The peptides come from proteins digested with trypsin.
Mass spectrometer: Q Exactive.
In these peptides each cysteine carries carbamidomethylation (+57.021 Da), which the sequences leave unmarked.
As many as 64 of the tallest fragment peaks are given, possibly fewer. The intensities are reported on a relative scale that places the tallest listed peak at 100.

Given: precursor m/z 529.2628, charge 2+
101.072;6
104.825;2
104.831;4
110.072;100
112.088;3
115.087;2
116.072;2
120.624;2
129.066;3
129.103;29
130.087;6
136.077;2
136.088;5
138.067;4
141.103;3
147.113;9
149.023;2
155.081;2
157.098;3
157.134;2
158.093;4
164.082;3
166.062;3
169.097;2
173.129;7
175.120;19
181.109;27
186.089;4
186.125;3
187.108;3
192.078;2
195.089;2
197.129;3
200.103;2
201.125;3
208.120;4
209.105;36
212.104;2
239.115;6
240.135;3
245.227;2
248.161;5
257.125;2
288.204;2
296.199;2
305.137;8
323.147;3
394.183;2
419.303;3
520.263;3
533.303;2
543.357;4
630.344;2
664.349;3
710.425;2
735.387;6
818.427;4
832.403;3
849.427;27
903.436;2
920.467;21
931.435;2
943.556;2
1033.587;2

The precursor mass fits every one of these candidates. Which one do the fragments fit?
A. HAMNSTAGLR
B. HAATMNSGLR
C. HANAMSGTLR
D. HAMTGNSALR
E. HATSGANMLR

Answer: C
Ion matches (b and y): 5 for A, 5 for B, 10 for C, 5 for D and 5 for E.

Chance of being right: 99%
Marked peaks:
m/z 110.072: imm H
m/z 112.088: imm R-NH3
m/z 158.093: y1-NH3
m/z 175.120: y1
m/z 181.109: a2
m/z 186.089: internal AN
m/z 209.105: b2
m/z 257.125: internal ANA
m/z 288.204: y2
m/z 305.137: b3-H2O
m/z 323.147: b3
m/z 394.183: b4
m/z 520.263: precursor-H2O++
m/z 533.303: y5
m/z 664.349: y6
m/z 735.387: y7
m/z 832.403: y8-NH3
m/z 849.427: y8
m/z 903.436: y9-NH3
m/z 920.467: y9